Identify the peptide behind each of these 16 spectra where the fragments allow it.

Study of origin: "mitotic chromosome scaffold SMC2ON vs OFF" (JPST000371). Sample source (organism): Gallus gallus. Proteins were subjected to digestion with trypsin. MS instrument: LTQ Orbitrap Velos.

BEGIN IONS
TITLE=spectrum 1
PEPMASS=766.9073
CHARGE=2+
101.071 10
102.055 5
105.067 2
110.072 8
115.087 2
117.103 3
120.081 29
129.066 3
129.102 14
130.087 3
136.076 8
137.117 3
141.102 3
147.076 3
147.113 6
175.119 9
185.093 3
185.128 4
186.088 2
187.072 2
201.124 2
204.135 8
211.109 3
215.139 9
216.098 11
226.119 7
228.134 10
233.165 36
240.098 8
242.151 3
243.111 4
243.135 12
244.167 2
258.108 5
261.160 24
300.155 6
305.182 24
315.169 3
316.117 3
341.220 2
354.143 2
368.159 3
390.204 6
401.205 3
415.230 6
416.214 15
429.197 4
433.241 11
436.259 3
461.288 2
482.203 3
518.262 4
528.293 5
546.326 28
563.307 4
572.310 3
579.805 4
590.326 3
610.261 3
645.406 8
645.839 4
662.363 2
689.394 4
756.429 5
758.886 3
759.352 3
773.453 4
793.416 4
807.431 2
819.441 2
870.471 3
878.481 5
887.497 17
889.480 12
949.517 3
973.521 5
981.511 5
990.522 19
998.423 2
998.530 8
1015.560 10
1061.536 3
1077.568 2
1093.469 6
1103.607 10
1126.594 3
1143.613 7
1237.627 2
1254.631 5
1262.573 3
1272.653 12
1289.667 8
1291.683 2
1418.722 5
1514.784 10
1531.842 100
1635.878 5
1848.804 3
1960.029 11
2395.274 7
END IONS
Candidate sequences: {"LEGELTAEVESAKR picked at isotope +1": "90%"}
Explained peaks:
175.12  y1
461.29  y4
590.33  y5
689.39  y6
889.48  y8
990.52  y9
1103.61  y10
1289.67  y12
1418.72  y13
243.14  b2
300.16  b3
429.20  b4
572.31  y5-H2O
401.21  y7-NH3^2+
1272.65  y12-NH3
215.14  a2
102.06  imm E

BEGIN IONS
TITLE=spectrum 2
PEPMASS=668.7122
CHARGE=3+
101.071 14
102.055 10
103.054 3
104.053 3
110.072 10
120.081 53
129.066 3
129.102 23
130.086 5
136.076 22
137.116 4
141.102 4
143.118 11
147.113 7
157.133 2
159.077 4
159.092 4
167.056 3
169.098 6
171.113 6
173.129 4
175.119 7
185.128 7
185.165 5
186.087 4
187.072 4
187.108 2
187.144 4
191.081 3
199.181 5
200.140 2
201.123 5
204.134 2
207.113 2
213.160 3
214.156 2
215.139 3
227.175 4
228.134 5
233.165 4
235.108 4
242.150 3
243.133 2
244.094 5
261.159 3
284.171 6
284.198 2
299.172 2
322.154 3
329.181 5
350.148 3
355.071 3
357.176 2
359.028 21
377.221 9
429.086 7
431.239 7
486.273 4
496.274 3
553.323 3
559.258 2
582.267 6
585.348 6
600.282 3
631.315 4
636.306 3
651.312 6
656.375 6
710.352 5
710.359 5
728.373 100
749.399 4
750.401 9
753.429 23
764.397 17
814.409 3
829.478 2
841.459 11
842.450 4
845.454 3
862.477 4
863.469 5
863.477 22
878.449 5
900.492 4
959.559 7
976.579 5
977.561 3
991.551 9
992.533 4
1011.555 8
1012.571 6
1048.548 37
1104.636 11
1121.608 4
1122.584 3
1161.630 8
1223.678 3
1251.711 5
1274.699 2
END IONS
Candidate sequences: {"DGSLER[+10.0083]PLLLFPAVAMVR[+10.0083]": "99%"}
Explained peaks:
185.13  y1
284.20  y2
486.27  y4
585.35  y5
656.38  y6
753.43  y7
377.22  y7^2+
900.49  y8
878.45  b8
991.55  b9
496.27  b9^2+
1104.64  b10
1251.71  b11
242.15  internal AVA
102.06  imm E
104.05  imm M
120.08  imm F

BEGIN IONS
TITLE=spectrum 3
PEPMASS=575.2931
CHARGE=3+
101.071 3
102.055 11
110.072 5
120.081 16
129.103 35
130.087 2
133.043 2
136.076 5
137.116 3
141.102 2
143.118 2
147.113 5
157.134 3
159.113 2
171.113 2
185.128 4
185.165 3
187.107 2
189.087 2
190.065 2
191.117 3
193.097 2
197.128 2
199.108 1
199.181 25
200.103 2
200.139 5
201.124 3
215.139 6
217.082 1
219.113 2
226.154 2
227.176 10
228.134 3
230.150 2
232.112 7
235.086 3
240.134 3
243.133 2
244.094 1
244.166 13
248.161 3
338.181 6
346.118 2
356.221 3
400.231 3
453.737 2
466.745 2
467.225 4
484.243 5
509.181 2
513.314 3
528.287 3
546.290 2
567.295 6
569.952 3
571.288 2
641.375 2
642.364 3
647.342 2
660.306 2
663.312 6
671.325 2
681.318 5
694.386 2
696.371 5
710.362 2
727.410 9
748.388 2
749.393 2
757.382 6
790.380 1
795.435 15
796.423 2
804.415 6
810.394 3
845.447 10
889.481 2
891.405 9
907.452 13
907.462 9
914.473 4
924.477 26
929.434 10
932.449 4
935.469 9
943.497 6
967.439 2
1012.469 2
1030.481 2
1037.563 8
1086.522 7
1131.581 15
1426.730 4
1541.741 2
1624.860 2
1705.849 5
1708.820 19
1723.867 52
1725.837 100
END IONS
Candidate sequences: {"[+57.0215]-RISVEDGDTKVEYR": "30%"}
Explained peaks:
338.18  y2
467.23  y3
694.39  y5
795.44  y6
484.24  y8^2+
513.31  b4
642.36  b5
757.38  b6
929.43  b8
1030.48  b9
1012.47  b9-H2O
1723.87  p
102.06  imm E
136.08  imm Y

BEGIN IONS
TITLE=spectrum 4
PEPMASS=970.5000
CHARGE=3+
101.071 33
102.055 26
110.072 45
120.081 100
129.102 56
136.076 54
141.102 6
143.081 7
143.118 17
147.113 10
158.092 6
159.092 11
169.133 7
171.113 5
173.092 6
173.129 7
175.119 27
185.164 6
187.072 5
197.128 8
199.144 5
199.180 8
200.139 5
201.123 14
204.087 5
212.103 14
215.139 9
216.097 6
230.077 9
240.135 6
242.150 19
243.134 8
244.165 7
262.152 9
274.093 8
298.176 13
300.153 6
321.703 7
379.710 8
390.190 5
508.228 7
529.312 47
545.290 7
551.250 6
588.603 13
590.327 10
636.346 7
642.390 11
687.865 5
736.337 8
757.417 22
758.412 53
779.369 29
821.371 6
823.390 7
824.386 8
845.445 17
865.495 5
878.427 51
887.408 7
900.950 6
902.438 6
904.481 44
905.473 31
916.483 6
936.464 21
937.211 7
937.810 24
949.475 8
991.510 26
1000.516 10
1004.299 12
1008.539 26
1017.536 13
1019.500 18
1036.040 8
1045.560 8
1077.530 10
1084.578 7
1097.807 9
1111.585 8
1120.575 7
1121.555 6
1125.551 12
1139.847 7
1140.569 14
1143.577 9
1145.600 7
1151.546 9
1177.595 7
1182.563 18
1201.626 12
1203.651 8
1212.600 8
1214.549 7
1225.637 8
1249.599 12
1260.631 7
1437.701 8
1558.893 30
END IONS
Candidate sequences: {"SSEKLDYITYLSTFDQLFDIPKER picked at isotope +1": "85%"}
Explained peaks:
175.12  y1
529.31  y4
642.39  y5
321.70  y5^2+
757.42  y6
904.48  y7
545.29  b5
823.39  b7
936.46  b8
158.09  y1-NH3
1019.50  b9-H2O
1182.56  b10-H2O
101.07  imm Q
102.06  imm E
120.08  imm F
136.08  imm Y

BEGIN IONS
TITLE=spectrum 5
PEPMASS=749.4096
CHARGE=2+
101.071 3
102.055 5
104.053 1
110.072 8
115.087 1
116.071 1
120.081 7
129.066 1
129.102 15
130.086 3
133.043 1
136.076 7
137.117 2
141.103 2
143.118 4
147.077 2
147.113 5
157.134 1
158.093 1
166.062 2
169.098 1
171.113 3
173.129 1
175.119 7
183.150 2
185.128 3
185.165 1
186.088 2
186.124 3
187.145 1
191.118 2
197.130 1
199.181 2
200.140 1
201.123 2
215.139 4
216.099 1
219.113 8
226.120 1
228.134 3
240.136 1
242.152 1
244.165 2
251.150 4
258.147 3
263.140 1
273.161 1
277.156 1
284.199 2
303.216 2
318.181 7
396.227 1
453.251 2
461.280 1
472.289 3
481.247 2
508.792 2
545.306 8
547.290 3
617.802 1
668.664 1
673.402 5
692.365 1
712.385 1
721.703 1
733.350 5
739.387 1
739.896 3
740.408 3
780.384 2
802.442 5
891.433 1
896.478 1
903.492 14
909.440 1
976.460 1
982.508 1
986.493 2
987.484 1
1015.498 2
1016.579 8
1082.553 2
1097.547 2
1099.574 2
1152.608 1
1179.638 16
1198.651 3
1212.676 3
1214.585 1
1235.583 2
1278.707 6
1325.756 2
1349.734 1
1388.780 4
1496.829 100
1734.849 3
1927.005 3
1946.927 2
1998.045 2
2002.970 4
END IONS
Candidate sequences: {"FAVYLTEKPSVSR picked at isotope +1": "99%"}
Explained peaks:
175.12  y1
545.31  y5
673.40  y6
802.44  y7
903.49  y8
1016.58  y9
508.79  y9^2+
1179.64  y10
1278.71  y11
1349.73  y12
219.11  b2
318.18  b3
481.25  b4
158.09  y1-NH3
191.12  a2
453.25  a4
102.06  imm E
120.08  imm F
136.08  imm Y

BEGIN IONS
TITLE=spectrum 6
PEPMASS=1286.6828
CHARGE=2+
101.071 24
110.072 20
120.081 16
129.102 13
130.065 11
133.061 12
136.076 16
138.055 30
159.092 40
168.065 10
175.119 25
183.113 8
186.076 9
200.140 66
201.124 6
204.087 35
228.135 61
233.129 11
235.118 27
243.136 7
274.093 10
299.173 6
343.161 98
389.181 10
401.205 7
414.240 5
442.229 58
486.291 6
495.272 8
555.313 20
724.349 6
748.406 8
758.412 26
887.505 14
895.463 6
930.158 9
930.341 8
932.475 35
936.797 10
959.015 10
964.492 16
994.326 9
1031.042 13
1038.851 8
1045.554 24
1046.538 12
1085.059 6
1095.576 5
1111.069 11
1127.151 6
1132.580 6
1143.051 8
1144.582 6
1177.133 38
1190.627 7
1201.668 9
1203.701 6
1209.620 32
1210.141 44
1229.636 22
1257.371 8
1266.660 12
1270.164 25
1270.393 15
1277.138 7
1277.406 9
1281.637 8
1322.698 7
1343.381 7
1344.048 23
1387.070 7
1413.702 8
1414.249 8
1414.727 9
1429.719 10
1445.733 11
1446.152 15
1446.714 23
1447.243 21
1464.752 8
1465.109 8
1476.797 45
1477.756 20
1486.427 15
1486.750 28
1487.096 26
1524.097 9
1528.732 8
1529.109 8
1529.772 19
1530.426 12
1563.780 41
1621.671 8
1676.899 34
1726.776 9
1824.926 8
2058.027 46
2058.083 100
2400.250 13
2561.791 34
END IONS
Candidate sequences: {"VAETLPHFLSPYLTDC[+57.0215]LLQVVR picked at isotope +1": "45%"}
Explained peaks:
175.12  y1
887.51  y7
1476.80  y12
1676.90  y14
2058.08  y17
401.21  b4
748.41  b7
895.46  b8
1095.58  b10
1190.63  b21-NH3^2+
101.07  imm Q
110.07  imm H
120.08  imm F
136.08  imm Y

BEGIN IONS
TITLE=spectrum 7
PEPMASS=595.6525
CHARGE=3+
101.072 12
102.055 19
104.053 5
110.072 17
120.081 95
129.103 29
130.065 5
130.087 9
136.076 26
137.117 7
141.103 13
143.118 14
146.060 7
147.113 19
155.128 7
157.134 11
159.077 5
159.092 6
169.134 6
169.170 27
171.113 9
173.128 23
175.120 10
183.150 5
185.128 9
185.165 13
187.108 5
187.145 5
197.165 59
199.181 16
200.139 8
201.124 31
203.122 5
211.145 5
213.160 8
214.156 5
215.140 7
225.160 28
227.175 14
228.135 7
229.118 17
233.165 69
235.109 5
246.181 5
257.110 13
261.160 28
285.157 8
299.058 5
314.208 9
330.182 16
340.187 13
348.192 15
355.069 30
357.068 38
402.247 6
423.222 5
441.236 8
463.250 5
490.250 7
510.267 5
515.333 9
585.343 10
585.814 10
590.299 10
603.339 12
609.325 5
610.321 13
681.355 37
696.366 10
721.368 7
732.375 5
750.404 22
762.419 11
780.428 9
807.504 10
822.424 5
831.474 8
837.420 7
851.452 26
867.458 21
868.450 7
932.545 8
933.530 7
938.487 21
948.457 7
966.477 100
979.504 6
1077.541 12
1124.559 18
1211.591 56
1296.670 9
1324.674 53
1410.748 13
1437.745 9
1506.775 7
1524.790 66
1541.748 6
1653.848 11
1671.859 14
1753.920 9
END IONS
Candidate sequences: {"IFSLLSGEASVAFNGHK[+8.0142]": "99%"}
Explained peaks:
155.13  y1
463.25  y4
610.32  y5
681.36  y6
780.43  y7
867.46  y8
938.49  y9
1124.56  y11
1211.59  y12
1324.67  y13
1437.75  y14
1524.79  y15
1671.86  y16
261.16  b2
348.19  b3
137.12  y1-H2O
1506.78  y15-H2O
1653.85  y16-H2O
330.18  b3-H2O
233.17  a2
314.21  internal SLL
102.06  imm E
110.07  imm H
120.08  imm F

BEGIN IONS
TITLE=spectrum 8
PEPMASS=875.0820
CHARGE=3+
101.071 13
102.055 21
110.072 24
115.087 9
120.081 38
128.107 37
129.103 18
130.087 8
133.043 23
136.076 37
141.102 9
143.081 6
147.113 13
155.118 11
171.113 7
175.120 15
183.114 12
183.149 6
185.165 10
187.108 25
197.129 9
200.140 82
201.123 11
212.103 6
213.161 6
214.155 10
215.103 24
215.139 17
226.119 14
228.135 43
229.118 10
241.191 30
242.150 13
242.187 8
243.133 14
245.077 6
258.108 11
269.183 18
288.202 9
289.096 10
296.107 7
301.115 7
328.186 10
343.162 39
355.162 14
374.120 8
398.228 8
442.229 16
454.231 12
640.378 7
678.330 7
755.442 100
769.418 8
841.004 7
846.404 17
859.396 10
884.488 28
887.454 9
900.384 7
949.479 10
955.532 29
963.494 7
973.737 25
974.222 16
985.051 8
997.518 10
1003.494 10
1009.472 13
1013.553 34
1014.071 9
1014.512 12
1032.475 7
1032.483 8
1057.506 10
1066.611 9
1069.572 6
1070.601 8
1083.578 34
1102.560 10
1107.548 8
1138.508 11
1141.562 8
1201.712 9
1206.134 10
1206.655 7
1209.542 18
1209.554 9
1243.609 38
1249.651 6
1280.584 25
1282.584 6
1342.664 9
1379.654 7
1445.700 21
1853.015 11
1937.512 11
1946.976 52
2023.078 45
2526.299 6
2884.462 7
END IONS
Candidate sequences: {"SGPFDATGLYEAAVC[+57.0215]AGAEPLQELR picked at isotope +1": "90%"}
Explained peaks:
175.12  y1
288.20  y2
755.44  y6
884.49  y7
955.53  y8
1083.58  y10
1243.61  y11
1342.66  y12
1946.98  y18
846.40  b9
1009.47  b10
1138.51  b11
1209.54  b12
1280.58  b13
1379.65  b14
640.38  y5-H2O
242.15  internal AAV
258.11  internal GAE
289.10  internal C[+57.0215]AG
355.16  internal GAEP
101.07  imm Q
102.06  imm E
120.08  imm F
133.04  imm C(cam)
136.08  imm Y

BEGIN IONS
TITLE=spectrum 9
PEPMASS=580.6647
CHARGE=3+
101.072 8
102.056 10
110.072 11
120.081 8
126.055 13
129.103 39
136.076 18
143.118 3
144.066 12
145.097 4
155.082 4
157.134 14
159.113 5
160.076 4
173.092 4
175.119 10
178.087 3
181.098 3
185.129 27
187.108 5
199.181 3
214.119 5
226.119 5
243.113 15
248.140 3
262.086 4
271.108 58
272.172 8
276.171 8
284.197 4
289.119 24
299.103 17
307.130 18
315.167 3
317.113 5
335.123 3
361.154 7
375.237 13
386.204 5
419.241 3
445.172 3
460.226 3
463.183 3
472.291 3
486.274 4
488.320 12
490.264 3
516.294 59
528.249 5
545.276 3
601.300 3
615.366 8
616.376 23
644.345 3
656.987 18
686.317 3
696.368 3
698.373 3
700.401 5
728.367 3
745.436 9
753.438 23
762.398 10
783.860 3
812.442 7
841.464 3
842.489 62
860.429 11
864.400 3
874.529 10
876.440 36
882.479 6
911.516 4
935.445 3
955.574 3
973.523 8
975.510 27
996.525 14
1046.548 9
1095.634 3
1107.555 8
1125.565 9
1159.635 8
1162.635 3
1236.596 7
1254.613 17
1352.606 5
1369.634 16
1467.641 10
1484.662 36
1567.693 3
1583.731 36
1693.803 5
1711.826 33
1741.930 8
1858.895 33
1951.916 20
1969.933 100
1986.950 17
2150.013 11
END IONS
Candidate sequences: {"ATAAALQSALPPINVHR[+10.0083]": "85%"}
Explained peaks:
185.13  y1
745.44  y6
842.49  y7
955.57  y8
173.09  b2
315.17  b4
386.20  b5
1095.63  y10-H2O
155.08  b2-H2O
226.12  b3-H2O
696.37  b8-H2O
145.10  a2
101.07  imm Q
110.07  imm H

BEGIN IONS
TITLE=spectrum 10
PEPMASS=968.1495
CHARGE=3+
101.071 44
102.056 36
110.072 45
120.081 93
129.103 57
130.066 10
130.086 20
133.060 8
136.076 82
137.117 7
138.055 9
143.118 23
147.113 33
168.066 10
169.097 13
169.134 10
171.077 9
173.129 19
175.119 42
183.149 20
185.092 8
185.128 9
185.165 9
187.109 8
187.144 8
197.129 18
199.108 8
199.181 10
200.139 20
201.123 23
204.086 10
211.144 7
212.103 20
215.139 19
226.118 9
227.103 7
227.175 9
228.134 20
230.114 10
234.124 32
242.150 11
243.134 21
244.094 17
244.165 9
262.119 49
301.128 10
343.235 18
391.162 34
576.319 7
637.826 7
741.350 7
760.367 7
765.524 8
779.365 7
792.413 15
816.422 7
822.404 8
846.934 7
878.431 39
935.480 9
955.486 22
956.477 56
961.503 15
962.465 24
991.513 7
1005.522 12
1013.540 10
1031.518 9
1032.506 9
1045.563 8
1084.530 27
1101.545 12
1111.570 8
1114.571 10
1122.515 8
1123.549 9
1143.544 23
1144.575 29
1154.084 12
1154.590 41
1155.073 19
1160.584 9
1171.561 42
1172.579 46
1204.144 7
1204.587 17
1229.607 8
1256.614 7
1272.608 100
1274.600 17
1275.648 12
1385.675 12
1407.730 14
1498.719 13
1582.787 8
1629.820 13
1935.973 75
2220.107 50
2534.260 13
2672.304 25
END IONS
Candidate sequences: {"QTYGNTREPLLENLTSEYDLELFR picked at isotope +1": "90%"}
Explained peaks:
175.12  y1
792.41  y6
955.49  y7
1084.53  y8
1171.56  y9
1272.61  y10
1385.68  y11
2672.30  y22
230.11  b2
1629.82  b14
1032.51  y17-NH3^2+
2220.11  y18-NH3
212.10  b2-H2O
1143.54  b10-NH3
1256.61  b11-NH3
1498.72  b13-H2O
101.07  a1
102.06  imm E
120.08  imm F
136.08  imm Y

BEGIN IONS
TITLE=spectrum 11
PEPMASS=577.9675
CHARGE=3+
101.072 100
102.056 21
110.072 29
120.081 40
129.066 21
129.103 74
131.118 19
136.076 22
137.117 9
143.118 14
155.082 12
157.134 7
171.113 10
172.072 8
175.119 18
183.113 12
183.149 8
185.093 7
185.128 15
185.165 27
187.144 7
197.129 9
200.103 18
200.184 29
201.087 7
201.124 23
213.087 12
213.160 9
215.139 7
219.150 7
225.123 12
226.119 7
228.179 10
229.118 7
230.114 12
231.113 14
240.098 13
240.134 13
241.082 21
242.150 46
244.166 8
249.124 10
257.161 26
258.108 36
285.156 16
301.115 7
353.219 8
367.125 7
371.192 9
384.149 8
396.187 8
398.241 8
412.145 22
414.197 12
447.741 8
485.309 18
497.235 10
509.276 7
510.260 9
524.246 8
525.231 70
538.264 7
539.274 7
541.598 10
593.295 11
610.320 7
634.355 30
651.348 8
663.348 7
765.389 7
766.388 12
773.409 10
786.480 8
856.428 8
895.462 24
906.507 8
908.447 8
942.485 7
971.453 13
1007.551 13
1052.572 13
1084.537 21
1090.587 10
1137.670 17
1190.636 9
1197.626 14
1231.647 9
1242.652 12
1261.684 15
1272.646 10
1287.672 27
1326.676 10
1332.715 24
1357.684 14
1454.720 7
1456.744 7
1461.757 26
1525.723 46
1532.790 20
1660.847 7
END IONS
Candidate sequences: {"AGAAEAALALSGDPEGR[+10.0083]R[+10.0083]": "99%"}
Explained peaks:
185.13  y1
634.36  y5
539.27  y10^2+
1190.64  y11
1261.68  y12
1332.72  y13
1461.76  y14
1532.79  y15
1660.85  y17
129.07  b2
200.10  b3
524.25  b7-H2O
765.39  b17-H2O^2+
101.07  a2
102.06  imm E

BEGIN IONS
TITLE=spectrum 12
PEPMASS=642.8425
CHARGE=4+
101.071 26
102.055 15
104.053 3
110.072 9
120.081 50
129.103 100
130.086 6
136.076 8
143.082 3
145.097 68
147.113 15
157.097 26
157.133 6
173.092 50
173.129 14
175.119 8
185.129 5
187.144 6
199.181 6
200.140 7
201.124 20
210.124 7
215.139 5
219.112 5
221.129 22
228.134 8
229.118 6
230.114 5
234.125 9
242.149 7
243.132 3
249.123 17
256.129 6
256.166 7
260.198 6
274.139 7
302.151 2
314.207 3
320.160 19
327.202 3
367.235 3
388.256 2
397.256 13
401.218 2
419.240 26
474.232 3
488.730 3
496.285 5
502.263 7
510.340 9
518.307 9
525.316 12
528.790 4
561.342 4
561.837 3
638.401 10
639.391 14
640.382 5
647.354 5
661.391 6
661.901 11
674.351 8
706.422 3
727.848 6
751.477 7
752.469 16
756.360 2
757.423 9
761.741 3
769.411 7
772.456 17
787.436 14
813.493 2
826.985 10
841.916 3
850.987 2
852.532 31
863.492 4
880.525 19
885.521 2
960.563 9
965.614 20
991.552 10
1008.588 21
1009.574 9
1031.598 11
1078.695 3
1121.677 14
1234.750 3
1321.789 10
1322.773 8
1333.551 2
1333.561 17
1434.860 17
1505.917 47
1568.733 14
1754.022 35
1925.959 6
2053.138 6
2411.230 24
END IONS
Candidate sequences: {"GVENDPSREFTQEIITIIHQIK picked at isotope +1": "95%"}
Explained peaks:
147.11  y1
260.20  y2
388.26  y3
525.32  y4
638.40  y5
751.48  y6
852.53  y7
965.61  y8
1078.70  y9
2053.14  y17
2411.23  y20
157.10  b2
130.09  y1-NH3
129.10  a2
101.07  imm Q
102.06  imm E
110.07  imm H
120.08  imm F

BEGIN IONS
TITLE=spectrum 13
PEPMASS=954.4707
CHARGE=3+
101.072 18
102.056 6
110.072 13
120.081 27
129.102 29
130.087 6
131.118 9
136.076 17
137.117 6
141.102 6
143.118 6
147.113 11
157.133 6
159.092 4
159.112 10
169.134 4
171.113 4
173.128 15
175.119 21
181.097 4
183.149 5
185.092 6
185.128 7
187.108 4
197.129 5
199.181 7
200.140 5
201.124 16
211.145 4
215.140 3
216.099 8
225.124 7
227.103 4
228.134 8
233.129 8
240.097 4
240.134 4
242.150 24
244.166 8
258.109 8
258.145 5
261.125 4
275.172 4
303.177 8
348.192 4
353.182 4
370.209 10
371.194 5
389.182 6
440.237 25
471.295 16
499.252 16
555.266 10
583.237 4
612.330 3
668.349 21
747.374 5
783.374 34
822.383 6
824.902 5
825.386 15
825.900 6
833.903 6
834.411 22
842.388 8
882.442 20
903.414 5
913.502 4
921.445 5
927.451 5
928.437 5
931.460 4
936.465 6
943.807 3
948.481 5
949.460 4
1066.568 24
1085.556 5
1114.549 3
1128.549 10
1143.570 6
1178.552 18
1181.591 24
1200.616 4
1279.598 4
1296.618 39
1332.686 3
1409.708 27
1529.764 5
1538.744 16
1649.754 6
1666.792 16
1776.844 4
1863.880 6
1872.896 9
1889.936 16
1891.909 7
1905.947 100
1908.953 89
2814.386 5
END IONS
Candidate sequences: {"SIGQKDDGVLDFGLSENGDVQTNPVQK picked at isotope +1": "80%", "SIGQKDDGVLDFGLSEN[+0.9840]GDVQTNPVQK": "10%"}
The 1 Da shift has two readings: isotope or deamidation.
Explained peaks (top candidate):
147.11  y1
275.17  y2
471.30  y4
913.50  y8
1085.56  y10
201.12  b2
258.15  b3
1128.55  b11
129.10  y1-H2O
130.09  y1-NH3
1181.59  y11-H2O
240.13  b3-H2O
783.37  b8-H2O
882.44  b9-H2O
173.13  a2
101.07  imm Q
102.06  imm E
120.08  imm F

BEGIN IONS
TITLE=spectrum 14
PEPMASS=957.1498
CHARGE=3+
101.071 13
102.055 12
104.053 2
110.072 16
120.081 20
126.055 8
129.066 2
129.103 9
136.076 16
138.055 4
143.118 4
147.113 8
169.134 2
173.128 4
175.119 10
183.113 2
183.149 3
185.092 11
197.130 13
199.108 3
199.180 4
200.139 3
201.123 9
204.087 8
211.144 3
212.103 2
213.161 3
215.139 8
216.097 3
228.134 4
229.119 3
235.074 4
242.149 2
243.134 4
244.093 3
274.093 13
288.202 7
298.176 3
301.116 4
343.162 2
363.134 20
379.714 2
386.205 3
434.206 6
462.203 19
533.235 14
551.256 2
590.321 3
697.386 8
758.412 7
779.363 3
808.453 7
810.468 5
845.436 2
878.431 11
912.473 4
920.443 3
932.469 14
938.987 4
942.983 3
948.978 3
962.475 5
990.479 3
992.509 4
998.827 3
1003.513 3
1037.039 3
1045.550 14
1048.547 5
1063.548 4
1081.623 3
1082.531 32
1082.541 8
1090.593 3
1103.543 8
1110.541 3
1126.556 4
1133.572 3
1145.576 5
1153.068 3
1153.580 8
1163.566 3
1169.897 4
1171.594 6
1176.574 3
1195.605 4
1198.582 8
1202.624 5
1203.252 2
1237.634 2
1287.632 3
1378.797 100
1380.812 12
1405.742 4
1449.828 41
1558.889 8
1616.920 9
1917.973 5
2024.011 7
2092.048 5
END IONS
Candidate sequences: {"SPITM[+15.9949]AEVEALMSSPLLPHDVTNLMR picked at isotope +1": "55%"}
Explained peaks:
175.12  y1
1082.54  y9
1195.61  y10
1405.74  y12
912.47  y16^2+
2024.01  y18
1126.56  y20^2+
185.09  b2
298.18  b3
938.99  y17-H2O^2+
1003.51  y18-H2O^2+
1153.07  y21-H2O^2+
1153.58  y21-NH3^2+
102.06  imm E
104.05  imm M
110.07  imm H

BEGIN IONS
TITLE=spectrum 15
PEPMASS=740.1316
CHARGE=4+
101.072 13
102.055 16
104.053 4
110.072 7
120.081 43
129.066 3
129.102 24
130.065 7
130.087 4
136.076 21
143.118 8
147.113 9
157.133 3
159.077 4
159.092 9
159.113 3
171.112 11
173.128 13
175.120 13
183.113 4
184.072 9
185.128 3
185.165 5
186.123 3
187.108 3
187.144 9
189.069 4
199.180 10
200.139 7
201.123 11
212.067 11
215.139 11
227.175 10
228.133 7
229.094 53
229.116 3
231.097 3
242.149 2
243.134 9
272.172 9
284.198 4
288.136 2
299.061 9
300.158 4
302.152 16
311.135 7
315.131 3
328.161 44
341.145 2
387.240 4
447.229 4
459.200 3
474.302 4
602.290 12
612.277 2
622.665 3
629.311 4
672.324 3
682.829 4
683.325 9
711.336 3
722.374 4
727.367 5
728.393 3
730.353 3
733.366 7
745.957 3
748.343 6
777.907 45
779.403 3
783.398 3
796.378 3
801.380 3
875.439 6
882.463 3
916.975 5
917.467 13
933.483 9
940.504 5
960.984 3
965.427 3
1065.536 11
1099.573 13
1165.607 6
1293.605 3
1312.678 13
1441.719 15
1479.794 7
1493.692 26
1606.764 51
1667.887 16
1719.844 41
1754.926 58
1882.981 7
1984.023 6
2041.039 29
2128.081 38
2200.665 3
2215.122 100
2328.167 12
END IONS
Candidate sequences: {"NNVMGLISSGTQSILEEESHIKDVLSR picked at isotope +1": "99%"}
Explained peaks:
175.12  y1
474.30  y4
1312.68  y11
1441.72  y12
777.91  y13^2+
1667.89  y14
1754.93  y15
1882.98  y16
1984.02  y17
2041.04  y18
2128.08  y19
2215.12  y20
2328.17  y21
229.09  b2
328.16  b3
459.20  b4
629.31  b6
933.48  y16-NH3^2+
212.07  b2-NH3
311.14  b3-NH3
612.28  b6-NH3
143.12  internal GL-CO
159.08  internal GT
171.11  internal GL
173.13  internal IS-CO
183.11  internal IS-H2O
189.07  internal MG
199.18  internal LI-CO
201.12  internal IS
215.14  internal LE-CO
227.18  internal LI
243.13  internal LE
284.20  internal GLI
288.14  internal VMG
302.15  internal MGL
101.07  imm Q
102.06  imm E
104.05  imm M
110.07  imm H

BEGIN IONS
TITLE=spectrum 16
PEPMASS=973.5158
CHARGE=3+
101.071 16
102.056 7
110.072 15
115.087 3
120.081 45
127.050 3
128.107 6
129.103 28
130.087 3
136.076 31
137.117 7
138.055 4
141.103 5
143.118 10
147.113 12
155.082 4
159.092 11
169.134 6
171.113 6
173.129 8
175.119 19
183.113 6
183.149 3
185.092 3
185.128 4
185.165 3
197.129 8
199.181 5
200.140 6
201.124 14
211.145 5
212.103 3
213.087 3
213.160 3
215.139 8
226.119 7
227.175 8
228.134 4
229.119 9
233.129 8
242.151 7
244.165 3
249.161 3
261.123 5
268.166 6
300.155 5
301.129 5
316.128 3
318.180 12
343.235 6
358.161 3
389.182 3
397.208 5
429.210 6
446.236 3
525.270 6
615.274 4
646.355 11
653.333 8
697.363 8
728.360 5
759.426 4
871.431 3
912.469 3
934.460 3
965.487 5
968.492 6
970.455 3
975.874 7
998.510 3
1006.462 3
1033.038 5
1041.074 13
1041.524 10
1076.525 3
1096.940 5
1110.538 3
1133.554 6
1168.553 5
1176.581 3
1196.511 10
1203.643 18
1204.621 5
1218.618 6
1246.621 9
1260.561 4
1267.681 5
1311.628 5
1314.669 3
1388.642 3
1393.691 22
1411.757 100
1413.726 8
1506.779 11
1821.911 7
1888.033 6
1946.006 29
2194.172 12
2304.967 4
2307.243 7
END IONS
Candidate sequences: {"FGIIDETENKVFIPGLEQQLSIQNGK picked at isotope +1": "90%"}
Explained peaks:
147.11  y1
446.24  y4
646.36  y6
759.43  y7
1411.76  y13
318.18  b3
1246.62  b11
1393.69  b12
697.36  b12^2+
1506.78  b13
129.10  y1-H2O
130.09  y1-NH3
429.21  y4-NH3
998.51  y9-NH3
268.17  internal IPG
300.16  internal GLE
358.16  internal IDE
397.21  internal PGLE
525.27  internal PGLEQ
101.07  imm Q
102.06  imm E
120.08  imm F